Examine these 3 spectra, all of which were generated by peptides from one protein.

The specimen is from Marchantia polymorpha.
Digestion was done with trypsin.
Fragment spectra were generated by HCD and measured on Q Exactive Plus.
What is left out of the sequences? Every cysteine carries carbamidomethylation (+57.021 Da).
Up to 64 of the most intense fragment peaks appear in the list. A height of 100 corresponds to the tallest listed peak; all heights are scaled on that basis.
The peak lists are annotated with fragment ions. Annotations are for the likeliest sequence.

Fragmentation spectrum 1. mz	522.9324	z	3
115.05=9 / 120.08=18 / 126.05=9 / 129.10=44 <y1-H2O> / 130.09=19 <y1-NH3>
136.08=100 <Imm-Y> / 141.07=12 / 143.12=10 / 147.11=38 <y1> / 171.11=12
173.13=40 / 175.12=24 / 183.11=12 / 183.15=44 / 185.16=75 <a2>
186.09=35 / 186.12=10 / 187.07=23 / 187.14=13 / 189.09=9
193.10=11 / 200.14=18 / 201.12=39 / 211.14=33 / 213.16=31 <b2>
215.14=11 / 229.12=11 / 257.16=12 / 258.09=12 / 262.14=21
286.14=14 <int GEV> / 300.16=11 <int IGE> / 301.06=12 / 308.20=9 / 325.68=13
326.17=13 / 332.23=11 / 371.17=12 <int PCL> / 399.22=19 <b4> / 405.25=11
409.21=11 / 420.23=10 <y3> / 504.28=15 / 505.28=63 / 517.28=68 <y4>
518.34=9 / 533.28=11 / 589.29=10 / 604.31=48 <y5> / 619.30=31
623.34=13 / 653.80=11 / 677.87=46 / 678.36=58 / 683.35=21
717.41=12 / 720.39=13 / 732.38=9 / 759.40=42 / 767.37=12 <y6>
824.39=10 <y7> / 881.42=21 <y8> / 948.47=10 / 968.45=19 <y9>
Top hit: VIGEVTSGGYSPCLK
Posterior probability: 99%

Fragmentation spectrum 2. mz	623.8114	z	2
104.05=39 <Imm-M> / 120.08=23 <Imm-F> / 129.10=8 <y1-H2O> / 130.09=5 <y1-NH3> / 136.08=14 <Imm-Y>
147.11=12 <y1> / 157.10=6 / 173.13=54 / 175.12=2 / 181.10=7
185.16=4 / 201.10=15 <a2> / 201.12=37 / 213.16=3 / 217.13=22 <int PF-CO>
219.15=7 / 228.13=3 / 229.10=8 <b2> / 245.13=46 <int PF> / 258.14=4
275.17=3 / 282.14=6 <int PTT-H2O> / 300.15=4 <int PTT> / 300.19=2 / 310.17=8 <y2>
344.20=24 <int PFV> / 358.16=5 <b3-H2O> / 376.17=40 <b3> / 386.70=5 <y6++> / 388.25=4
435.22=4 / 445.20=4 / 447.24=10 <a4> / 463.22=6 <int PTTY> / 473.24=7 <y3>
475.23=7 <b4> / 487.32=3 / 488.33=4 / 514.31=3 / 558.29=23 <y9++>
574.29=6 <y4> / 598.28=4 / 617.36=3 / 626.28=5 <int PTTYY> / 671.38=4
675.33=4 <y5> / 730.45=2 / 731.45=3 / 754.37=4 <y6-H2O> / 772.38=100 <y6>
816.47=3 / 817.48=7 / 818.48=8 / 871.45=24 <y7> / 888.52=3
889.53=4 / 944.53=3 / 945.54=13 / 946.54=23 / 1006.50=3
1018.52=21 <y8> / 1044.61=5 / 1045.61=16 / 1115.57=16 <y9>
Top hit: MPFVPTTYYK
Posterior probability: 99%
Apparently also in the isolation window: SIVGASLEVIQK (2+, m/z 622.37): b2 = 201.12 | y2 = 275.17 | b3 = 300.19 | y3 = 388.25 | y4 = 487.32 | y7 = 816.47 | y9 = 944.53

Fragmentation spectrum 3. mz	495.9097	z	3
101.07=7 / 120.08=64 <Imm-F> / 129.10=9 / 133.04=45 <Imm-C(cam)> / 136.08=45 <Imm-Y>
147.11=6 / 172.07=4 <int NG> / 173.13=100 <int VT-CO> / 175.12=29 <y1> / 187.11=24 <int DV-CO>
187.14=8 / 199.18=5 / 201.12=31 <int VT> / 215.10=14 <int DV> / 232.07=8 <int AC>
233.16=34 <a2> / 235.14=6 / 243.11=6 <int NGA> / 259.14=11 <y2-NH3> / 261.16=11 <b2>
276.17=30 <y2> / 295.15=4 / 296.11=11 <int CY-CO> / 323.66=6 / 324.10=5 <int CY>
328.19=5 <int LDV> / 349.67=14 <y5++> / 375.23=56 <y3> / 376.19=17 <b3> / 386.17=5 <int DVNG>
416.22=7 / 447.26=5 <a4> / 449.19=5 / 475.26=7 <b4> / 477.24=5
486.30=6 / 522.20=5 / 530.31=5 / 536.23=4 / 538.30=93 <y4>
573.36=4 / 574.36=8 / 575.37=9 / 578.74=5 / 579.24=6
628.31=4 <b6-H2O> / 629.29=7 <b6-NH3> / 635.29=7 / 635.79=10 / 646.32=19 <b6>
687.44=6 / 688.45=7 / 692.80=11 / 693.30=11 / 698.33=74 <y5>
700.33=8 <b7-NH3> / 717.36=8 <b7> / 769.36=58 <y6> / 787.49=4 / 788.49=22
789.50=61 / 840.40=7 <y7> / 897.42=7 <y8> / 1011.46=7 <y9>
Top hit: FLDVNGAACYVTR
Posterior probability: 99%

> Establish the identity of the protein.
Aminomethyltransferase, mitochondrial (AXG93_1474s1190, A0A176WBQ4).

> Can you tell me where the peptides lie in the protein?
FLDVNGAACYVTR (640-652), VIGEVTSGGYSPCLK (775-789), MPFVPTTYYK (824-833).

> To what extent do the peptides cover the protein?
The coverage comes to 38 of 835 residues, or 5%.